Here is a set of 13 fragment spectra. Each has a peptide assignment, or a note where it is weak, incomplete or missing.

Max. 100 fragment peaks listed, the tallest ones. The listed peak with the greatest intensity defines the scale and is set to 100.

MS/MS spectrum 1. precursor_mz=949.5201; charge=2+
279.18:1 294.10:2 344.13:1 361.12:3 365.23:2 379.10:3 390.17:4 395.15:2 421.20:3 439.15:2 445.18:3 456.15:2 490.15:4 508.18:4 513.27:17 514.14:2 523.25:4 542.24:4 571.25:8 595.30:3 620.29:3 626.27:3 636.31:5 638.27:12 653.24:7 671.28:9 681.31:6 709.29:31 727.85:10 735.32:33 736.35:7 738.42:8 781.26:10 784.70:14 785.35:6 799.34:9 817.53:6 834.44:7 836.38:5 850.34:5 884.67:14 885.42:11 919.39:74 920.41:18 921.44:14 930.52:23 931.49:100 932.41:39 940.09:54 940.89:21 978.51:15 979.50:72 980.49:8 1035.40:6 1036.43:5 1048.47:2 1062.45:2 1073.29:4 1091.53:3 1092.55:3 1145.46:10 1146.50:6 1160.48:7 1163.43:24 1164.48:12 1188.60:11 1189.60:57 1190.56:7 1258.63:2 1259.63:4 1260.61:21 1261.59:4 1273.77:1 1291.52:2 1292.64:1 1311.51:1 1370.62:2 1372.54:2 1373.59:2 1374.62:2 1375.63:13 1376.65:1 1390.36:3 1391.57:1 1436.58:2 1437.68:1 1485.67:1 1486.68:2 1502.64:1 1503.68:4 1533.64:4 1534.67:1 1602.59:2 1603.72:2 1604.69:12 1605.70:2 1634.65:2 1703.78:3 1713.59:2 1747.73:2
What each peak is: 365.23 (y3 +TIK[+4.0251]), 738.42 (y6 +PLY), 979.50 (y9 +PGS), 1189.60 (y11 +PI), 595.30 (y11²⁺), 1260.61 (y12 +A), 1375.63 (y13 +D), 1503.68 (y14 +Q), 1604.69 (y15 +T), 1703.78 (y16 +V), 294.10 (b3 +GHV), 395.15 (b4 +T), 523.25 (b5 +Q), 638.27 (b6 +D), 709.29 (b7 +A), 919.39 (b9 +PI), 1073.29 (b11 +PG), 1160.48 (b12 +S), 1370.62 (b14 +PL), 1533.64 (b15 +Y), 1634.65 (b16 +T), 1747.73 (b17 +I), 620.29 (b6-H2O), 681.31 (a7), 940.09 (p-H2O²⁺), 920.41 (b9 iso1), 980.49 (y9 iso1), 1190.56 (y11 iso1), 1261.59 (y12 iso1), 1376.65 (y13 iso1), 1534.67 (b15 iso1), 1605.70 (y15 iso1)
Leading candidate: GHVTQDAPIPGSPLYTIK[+4.0251]
Posterior probability: 99%
Other possibilities: none
Formula: C86H132[2H]4N22O26; Bonds covered: 13 of 17; Source protein: 116 kDa U5 small nuclear ribonucleoprotein component (EFTUD2, Q15029); Species: Homo sapiens

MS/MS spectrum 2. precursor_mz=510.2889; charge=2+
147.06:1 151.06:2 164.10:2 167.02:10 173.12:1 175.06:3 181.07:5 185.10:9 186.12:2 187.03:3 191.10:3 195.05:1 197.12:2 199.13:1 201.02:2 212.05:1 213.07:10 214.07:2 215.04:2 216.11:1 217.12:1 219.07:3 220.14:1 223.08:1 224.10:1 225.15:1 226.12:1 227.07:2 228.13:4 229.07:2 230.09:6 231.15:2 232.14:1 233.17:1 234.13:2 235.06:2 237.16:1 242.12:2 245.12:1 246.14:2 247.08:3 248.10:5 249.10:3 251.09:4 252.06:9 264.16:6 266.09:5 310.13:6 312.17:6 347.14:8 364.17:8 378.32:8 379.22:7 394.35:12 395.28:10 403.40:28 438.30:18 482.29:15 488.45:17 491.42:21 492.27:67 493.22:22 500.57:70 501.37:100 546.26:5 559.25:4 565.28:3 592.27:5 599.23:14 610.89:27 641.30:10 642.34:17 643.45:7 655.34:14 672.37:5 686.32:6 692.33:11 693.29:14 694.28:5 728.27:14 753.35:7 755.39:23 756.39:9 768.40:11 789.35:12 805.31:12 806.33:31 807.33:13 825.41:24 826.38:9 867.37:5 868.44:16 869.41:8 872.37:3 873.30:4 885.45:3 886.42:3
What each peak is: 151.06 (y1 +K[+4.0251]), 252.06 (y2 +T), 599.23 (y5 +AYI), 251.09 (b2 +SY), 364.17 (b3 +L), 492.27 (b5 +GA), 655.34 (b6 +Y), 768.40 (b7 +I), 501.37 (p-H2O²⁺), 493.22 (b5 iso1)
Leading candidate: SYLGAYITK[+4.0251]
Posterior probability: 98%
Other possibilities: none
Formula: C48H70[2H]4N10O14; Bonds covered: 7 of 8; Source protein: SET domain-containing protein 4 (SETD4, Q9NVD3); Species: Homo sapiens

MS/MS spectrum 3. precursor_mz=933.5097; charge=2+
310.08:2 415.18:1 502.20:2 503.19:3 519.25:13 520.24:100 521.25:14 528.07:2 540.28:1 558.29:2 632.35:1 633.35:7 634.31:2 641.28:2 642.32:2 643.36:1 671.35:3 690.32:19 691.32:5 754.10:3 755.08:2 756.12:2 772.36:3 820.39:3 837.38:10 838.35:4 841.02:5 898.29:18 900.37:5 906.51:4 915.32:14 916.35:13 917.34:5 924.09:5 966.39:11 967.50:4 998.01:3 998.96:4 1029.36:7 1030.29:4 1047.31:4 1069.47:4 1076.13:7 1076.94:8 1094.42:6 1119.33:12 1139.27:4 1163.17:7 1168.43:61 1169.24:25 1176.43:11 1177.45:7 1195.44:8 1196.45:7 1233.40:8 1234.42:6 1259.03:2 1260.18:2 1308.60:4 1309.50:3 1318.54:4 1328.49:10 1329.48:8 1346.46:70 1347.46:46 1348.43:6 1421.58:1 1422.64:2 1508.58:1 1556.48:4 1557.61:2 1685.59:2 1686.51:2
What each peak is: 310.08 (y2 +ER[+6.0201]), 520.24 (y4 +PI), 633.35 (y5 +I), 690.32 (y6 +G), 837.38 (y7 +F), 966.39 (y8 +E), 1094.42 (y9 +Q), 1195.44 (y10 +T), 1308.60 (y11 +L), 558.29 (b5), 671.35 (b6 +L), 772.36 (b7 +T), 900.37 (b8 +Q), 1029.36 (b9 +E), 1176.43 (b10 +F), 1233.40 (b11 +G), 1346.46 (b12 +I), 1685.59 (b15 +PIE), 502.20 (y4-H2O), 503.19 (y4-NH3), 820.39 (y7-NH3), 1328.49 (b12-H2O), 1318.54 (a12), 521.25 (y4 iso1), 634.31 (y5 iso1), 691.32 (y6 iso1), 838.35 (y7 iso1), 967.50 (y8 iso1), 1030.29 (b9 iso1), 1196.45 (y10 iso1), 1234.42 (b11 iso1), 1309.50 (y11 iso1), 1329.48 (b12-H2O iso1), 1347.46 (b12 iso1), 1686.51 (b15 iso1)
Leading candidate: MALELLTQEFGIPIER[+6.0201]
Posterior probability: 99%
Other possibilities: none
Formula: C78[13C]6H138N20O25S; Bonds covered: 10 of 15; Source protein: Alanine--tRNA ligase, cytoplasmic (AARS1, P49588); Species: Homo sapiens

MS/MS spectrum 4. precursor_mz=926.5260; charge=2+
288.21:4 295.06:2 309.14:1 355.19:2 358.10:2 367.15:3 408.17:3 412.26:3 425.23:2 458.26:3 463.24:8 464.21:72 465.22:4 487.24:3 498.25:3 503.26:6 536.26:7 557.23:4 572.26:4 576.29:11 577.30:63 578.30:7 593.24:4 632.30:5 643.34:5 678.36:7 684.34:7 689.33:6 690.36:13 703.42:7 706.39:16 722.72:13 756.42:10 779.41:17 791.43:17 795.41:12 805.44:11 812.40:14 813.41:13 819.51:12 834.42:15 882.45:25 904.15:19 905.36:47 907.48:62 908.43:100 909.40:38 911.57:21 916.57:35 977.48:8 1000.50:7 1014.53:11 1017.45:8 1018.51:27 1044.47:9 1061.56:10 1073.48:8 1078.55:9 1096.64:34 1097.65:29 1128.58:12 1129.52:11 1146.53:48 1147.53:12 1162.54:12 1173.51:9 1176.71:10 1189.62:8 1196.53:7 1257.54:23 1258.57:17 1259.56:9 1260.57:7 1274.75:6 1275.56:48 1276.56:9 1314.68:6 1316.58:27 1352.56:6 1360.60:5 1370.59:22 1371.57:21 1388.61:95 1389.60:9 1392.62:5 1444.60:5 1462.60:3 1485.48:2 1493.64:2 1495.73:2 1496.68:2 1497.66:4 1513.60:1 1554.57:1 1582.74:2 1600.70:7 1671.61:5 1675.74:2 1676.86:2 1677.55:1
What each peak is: 367.15 (y3 +DAR[+6.0201]), 464.21 (y4 +P), 577.30 (y5 +L), 690.36 (y6 +I), 791.43 (y7 +T), 905.36 (y8 +N), 1018.51 (y9 +L), 1146.53 (y10 +Q), 1316.58 (y12 +GI), 1444.60 (y13 +Q), 722.72 (y13²⁺), 779.41 (y14²⁺ +L), 295.06 (b2 +FF), 408.17 (b3 +L), 536.26 (b4 +Q), 593.24 (b5 +G), 706.39 (b6 +I), 834.42 (b7 +Q), 1061.56 (b9 +LN), 1162.54 (b10 +T), 1275.56 (b11 +I), 1388.61 (b12 +L), 1600.70 (b14 +PD), 1000.50 (y9-H2O), 1128.58 (y10-H2O), 576.29 (b5-NH3), 689.33 (b6-NH3), 1044.47 (b9-NH3), 1257.54 (b11-H2O), 1370.59 (b12-H2O), 1582.74 (b14-H2O), 678.36 (a6), 465.22 (y4 iso1), 578.30 (y5 iso1), 1147.53 (y10 iso1), 1276.56 (b11 iso1), 1371.57 (b12-H2O iso1), 1389.60 (b12 iso1)
Leading candidate: FFLQGIQLNTILPDAR[+6.0201]
Posterior probability: 99%
Other possibilities: none
Formula: C80[13C]6H136N22O23; Bonds covered: 13 of 15; Source protein: Lysosome-associated membrane glycoprotein 1 (LAMP1, P11279); Species: Homo sapiens

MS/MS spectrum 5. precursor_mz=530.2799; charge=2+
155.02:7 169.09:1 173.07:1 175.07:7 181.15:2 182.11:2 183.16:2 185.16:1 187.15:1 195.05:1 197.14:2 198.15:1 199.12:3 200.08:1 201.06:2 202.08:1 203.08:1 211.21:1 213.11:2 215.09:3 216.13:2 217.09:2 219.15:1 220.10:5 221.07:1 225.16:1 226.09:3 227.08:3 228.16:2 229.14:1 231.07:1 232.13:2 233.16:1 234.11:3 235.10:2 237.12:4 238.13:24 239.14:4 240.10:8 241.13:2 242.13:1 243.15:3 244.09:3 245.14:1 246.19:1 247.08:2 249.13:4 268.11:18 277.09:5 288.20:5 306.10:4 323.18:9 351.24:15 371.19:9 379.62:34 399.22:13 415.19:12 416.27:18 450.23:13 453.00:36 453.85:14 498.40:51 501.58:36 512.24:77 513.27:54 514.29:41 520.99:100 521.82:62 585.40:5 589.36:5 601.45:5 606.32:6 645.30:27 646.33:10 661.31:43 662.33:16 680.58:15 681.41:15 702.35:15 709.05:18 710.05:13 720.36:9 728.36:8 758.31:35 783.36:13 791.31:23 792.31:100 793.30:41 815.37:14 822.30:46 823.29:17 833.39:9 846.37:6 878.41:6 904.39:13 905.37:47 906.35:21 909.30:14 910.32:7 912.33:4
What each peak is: 238.13 (y2 +SK[+4.0251]), 351.24 (y3 +I), 514.29 (y4 +Y), 661.31 (y5 +M[+15.9949]), 792.31 (y6 +M), 905.37 (y7 +L), 501.58 (y8²⁺ +P), 155.02 (b2 +GP), 268.11 (b3 +L), 399.22 (b4 +M), 822.30 (b7 +M[+15.9949]YI), 909.30 (b8 +S), 220.10 (y2-H2O), 240.10 (a3), 371.19 (a4), 520.99 (p-H2O²⁺), 662.33 (y5 iso1), 793.30 (y6 iso1), 823.29 (b7 iso1), 906.35 (y7 iso1), 910.32 (b8 iso1)
Leading candidate: GPLMM[+15.9949]YISK[+4.0251]
Posterior probability: 70%
Other possibilities: GPLM[+15.9949]MYISK[+4.0251], probability 30%
Source protein: Elongation factor 2 (EEF2, P13639); Species: Homo sapiens

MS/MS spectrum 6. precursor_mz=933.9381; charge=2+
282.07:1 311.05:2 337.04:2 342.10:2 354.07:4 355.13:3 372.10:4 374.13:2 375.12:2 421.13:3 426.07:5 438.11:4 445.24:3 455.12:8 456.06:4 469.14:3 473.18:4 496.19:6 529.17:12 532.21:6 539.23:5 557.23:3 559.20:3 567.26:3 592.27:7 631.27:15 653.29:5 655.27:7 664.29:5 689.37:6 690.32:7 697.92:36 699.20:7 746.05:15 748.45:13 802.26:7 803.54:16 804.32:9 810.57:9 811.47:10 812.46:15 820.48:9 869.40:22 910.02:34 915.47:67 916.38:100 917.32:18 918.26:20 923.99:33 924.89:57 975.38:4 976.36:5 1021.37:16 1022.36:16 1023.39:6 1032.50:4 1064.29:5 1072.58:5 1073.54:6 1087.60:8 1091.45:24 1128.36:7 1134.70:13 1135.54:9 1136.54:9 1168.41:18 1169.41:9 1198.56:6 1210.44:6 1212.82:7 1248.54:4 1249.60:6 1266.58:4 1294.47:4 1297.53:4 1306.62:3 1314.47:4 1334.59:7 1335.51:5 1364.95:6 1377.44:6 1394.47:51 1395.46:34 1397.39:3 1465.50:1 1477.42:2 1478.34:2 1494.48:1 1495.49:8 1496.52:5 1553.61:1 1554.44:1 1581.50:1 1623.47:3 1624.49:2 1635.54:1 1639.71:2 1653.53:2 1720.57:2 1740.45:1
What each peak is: 532.21 (y4), 631.27 (y5 +V), 746.05 (y6 +D), 1021.37 (y8 +FQ), 1168.41 (y9 +F), 1297.53 (y10 +E), 1394.47 (y11 +P), 697.92 (y11²⁺), 748.45 (y12²⁺ +T), 869.40 (y14²⁺ +NQ), 473.18 (b4), 699.20 (b6 +PE), 1377.44 (y11-NH3), 455.12 (b4-H2O), 975.38 (b8-H2O), 976.36 (b8-NH3), 812.46 (y13²⁺ or b13²⁺), 924.89 (p-H2O²⁺), 1169.41 (y9 iso1), 1395.46 (y11 iso1)
Leading candidate: ENQTPEFFQDVC[+57.0215]KPK
Posterior probability: 98%
Other possibilities: none
Formula: C82H123N21O27S; Bonds covered: 9 of 14; Source protein: Fatty acid synthase (FASN, P49327); Species: Homo sapiens; Cleavage: one end was not made by the enzyme

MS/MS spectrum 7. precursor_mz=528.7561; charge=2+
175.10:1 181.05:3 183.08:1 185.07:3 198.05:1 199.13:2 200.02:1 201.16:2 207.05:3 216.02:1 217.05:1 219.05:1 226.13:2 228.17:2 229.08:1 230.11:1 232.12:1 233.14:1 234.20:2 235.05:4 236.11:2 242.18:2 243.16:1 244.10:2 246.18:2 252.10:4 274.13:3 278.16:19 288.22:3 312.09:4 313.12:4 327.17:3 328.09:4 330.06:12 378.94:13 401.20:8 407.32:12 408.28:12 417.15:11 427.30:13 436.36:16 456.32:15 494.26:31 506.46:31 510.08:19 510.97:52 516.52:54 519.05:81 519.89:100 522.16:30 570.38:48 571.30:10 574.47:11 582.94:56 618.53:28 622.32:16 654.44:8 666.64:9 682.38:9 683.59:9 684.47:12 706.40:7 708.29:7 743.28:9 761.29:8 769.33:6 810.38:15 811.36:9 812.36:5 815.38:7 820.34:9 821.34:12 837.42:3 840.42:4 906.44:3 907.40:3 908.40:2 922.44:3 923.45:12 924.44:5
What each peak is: 181.05 (y1 +R[+6.0201]), 278.16 (y2 +P), 407.32 (y3 +E), 494.26 (y4 +S), 622.32 (y5 +Q), 769.33 (y6 +F), 840.42 (y7 +A), 288.22 (b3 +ESA), 417.15 (b4-H2O), 761.29 (b7-H2O), 519.89 (p-H2O²⁺)
Leading candidate: ESAFQSEPR[+6.0201]
Posterior probability: 99%
Other possibilities: none
Formula: C38[13C]6H67N13O17; Bonds covered: 7 of 8; Source protein: E3 ubiquitin-protein ligase UBR4 (UBR4, Q5T4S7); Species: Homo sapiens

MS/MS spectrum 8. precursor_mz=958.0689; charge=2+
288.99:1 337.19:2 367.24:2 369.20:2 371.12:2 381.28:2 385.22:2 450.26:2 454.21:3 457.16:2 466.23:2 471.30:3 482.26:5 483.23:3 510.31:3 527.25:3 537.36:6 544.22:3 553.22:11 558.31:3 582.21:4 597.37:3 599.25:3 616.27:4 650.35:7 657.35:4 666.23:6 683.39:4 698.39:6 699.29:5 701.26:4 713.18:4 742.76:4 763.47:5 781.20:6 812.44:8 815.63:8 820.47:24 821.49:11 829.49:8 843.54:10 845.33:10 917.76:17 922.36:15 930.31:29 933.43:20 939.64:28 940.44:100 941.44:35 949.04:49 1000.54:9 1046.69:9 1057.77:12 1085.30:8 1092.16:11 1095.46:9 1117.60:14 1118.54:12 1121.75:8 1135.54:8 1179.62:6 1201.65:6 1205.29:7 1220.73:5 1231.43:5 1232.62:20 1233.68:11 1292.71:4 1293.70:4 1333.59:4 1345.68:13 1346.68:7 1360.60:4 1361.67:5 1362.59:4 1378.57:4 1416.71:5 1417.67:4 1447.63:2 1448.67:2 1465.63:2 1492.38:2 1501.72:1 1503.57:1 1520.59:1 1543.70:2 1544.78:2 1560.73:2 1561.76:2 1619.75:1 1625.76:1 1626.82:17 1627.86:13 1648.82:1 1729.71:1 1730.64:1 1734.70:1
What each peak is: 337.19 (y3 +SVK[+4.0251]), 450.26 (y4 +L), 537.36 (y5 +S), 650.35 (y6 +L), 763.47 (y7 +L), 820.47 (y8 +G), 933.43 (y9 +L), 1046.69 (y10 +I), 1117.60 (y11 +A), 1232.62 (y12 +D), 1345.68 (y13 +L), 1416.71 (y14 +A), 1626.82 (y16 +PL), 683.39 (b6), 1095.46 (b10), 1378.57 (b13 +GLL), 1465.63 (b14 +S), 482.26 (b4-NH3), 553.22 (b5-NH3), 666.23 (b6-NH3), 781.20 (b7-NH3), 1135.54 (b11-NH3), 1360.60 (b13-H2O), 1361.67 (b13-NH3), 949.04 (p-H2O²⁺), 821.49 (y8 iso1), 1118.54 (y11 iso1), 1233.68 (y12 iso1), 1346.68 (y13 iso1), 1362.59 (b13-NH3 iso1), 1417.67 (y14 iso1), 1627.86 (y16 iso1)
Leading candidate: QC[+57.0215]PLALDAILGLLSLSVK[+4.0251]
Posterior probability: 99%
Other possibilities: none
Formula: C86H147[2H]4N21O25S; Bonds covered: 13 of 17; Source protein: Anaphase-promoting complex subunit 7 (ANAPC7, Q9UJX3); Species: Homo sapiens

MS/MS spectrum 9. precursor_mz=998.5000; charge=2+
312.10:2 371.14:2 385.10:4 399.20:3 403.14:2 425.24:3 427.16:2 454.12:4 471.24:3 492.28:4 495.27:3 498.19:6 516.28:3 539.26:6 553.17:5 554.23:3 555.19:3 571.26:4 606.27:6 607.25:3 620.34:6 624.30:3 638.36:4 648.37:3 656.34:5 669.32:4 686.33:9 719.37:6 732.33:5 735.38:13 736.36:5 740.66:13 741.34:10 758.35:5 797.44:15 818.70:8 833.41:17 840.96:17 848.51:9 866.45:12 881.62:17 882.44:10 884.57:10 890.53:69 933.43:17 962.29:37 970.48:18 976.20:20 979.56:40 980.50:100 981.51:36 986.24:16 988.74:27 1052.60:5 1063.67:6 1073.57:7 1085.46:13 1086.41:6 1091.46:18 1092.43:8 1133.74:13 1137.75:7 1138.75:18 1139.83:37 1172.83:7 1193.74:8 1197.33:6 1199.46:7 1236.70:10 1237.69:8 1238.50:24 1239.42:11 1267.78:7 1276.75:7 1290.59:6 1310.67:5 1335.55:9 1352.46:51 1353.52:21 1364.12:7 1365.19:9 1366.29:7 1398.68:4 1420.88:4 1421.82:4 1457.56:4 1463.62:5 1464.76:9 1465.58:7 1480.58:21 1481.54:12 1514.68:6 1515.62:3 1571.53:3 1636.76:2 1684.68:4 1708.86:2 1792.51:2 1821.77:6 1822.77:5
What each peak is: 312.10 (y2 +HR), 425.24 (y3 +L), 539.26 (y4 +N), 686.33 (y5 +F), 833.41 (y6 +F), 962.29 (y7 +E), 1091.46 (y8 +E), 1238.50 (y9 +F), 1352.46 (y10 +N), 1480.58 (y11 +K), 740.66 (y11²⁺), 797.44 (y12²⁺ +I), 840.96 (y13²⁺ +S), 890.53 (y14²⁺ +V), 403.14 (b4), 516.28 (b5 +I), 758.35 (b7 +KN), 1310.67 (b11), 1457.56 (b12 +F), 1571.53 (b13 +N), 1684.68 (b14 +L), 1821.77 (b15 +H), 669.32 (y5-NH3), 1335.55 (y10-NH3), 1463.62 (y11-NH3), 881.62 (y14-H2O²⁺), 385.10 (b4-H2O), 498.19 (b5-H2O), 741.34 (b7-NH3), 1092.43 (y8 iso1), 1239.42 (y9 iso1), 1353.52 (y10 iso1), 1481.54 (y11 iso1), 1822.77 (b15 iso1)
Leading candidate: TDVSIKNFEEFFNLHR
Posterior probability: 99%
Other possibilities: none
Formula: C91H134N24O27; Bonds covered: 14 of 15; Source protein: Interferon-induced GTP-binding protein Mx1 (MX1, P20591); Species: Homo sapiens; Cleavage: one end was not made by the enzyme

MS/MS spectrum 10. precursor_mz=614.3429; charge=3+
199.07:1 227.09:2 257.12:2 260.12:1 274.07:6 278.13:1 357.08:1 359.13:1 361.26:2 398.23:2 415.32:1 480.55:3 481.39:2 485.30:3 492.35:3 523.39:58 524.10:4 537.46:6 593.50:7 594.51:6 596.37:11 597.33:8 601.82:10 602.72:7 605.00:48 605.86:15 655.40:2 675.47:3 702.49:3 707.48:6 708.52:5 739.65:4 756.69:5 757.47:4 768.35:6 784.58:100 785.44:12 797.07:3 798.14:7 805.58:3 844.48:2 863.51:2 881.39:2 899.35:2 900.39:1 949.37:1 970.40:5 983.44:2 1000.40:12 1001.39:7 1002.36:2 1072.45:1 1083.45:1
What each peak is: 768.35 (y6), 675.47 (y11²⁺), 492.35 (b4), 537.46 (b9²⁺)
Leading candidate: LK[+4.0251]NK[+4.0251]HEAMITDLEER[+6.0201]
Posterior probability: 60%
Other possibilities: none

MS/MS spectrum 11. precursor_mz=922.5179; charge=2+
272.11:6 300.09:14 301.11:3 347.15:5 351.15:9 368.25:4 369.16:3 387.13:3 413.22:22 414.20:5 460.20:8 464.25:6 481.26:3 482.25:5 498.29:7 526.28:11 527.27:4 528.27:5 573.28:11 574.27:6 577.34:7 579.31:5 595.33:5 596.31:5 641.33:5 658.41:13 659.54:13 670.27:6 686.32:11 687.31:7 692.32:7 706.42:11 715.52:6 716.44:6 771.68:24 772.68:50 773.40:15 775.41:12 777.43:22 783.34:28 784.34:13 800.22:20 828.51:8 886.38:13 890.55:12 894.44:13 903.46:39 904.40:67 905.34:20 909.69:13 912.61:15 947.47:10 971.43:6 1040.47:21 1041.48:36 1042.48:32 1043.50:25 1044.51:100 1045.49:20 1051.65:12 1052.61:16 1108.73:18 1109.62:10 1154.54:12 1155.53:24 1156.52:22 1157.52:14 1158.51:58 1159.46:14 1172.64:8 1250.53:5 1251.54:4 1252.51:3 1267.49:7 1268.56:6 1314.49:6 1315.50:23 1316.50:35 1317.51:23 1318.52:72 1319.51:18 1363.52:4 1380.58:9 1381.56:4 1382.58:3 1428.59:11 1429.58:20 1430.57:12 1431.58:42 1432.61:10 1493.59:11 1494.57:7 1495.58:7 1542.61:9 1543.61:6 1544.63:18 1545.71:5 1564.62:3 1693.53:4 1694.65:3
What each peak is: 351.15 (y3 +AEK[+4.0251]), 464.25 (y4 +I), 577.34 (y5 +L), 706.42 (y6 +E), 777.43 (y7 +A), 890.55 (y8 +L), 947.47 (y9 +G), 1044.51 (y10 +P), 1158.51 (y11 +N), 1318.52 (y12 +C[+57.0215]), 1431.58 (y13 +L), 716.44 (y13²⁺), 1544.63 (y14 +L), 772.68 (y14²⁺), 300.09 (b2 +WL), 413.22 (b3 +L), 526.28 (b4 +L), 686.32 (b5 +C[+57.0215]), 800.22 (b6 +N), 1267.49 (b11), 1380.58 (b12 +L), 1493.59 (b13 +I), 1564.62 (b14 +A), 783.34 (b6-NH3), 1250.53 (b11-NH3), 1363.52 (b12-NH3), 272.11 (a2), 498.29 (a4), 414.20 (b3 iso1), 527.27 (b4 iso1), 784.34 (b6-NH3 iso1), 1045.49 (y10 iso1), 1159.46 (y11 iso1), 1251.54 (b11-NH3 iso1), 1268.56 (b11 iso1), 1319.51 (y12 iso1), 1381.56 (b12 iso1), 1432.61 (y13 iso1), 1494.57 (b13 iso1), 1545.71 (y14 iso1)
Leading candidate: WLLLC[+57.0215]NPGLAELIAEK[+4.0251]
Posterior probability: 99%
Other possibilities: none
Formula: C85H134[2H]4N20O23S; Bonds covered: 13 of 15; Source protein: Glycogen phosphorylase, liver form (PYGL, P06737); Species: Homo sapiens

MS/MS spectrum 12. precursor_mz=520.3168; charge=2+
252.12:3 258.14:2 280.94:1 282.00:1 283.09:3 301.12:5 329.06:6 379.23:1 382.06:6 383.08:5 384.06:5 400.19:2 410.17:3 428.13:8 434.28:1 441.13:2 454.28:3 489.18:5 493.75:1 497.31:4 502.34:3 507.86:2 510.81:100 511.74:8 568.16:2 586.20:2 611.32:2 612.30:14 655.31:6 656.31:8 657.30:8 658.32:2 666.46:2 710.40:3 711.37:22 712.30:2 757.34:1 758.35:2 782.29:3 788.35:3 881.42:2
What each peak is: none made
Leading candidate: unknown

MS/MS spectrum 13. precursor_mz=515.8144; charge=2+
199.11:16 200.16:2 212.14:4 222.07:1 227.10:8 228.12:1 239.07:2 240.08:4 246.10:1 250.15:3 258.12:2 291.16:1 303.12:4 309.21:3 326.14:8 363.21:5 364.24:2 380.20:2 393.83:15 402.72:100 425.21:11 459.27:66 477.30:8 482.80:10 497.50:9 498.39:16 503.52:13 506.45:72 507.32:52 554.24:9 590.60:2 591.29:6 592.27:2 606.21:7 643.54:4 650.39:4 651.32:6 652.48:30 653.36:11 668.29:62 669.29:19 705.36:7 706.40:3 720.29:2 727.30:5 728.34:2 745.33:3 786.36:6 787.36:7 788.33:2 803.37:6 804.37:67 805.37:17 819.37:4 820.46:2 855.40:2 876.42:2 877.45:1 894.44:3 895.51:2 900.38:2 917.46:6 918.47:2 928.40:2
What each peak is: 212.14 (y2 +GK[+8.0142]), 326.14 (y3 +N), 425.21 (y4 +V), 554.24 (y5 +E), 668.29 (y6 +N), 804.37 (y7 +K[+8.0142]), 402.72 (y7²⁺), 917.46 (y8 +L), 227.10 (b2 +IL), 363.21 (b3 +K[+8.0142]), 477.30 (b4 +N), 606.21 (b5 +E), 705.36 (b6 +V), 819.37 (b7 +N), 876.42 (b8 +G), 309.21 (y3-NH3), 651.32 (y6-NH3), 786.36 (y7-H2O), 787.36 (y7-NH3), 393.83 (y7-H2O²⁺), 900.38 (y8-NH3), 199.11 (a2), 459.27 (y8²⁺ or b4-H2O), 506.45 (p-H2O²⁺), 364.24 (b3 iso1), 669.29 (y6 iso1), 706.40 (b6 iso1), 788.33 (y7-NH3 iso1), 805.37 (y7 iso1), 820.46 (b7 iso1), 877.45 (b8 iso1), 918.47 (y8 iso1)
Leading candidate: ILK[+8.0142]NEVNGK[+8.0142]
Posterior probability: 99%
Other possibilities: none
Formula: C32[13C]12H79N9[15N]4O14; Bonds covered: 8 of 8

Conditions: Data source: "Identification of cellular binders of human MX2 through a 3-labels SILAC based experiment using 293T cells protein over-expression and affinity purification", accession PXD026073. Taxon: Homo sapiens. The proteins were cleaved with trypsin. The mass spectrometer used for acquisition was LTQ Orbitrap Velos. Fragment m/z values are accurate only to about 0.5.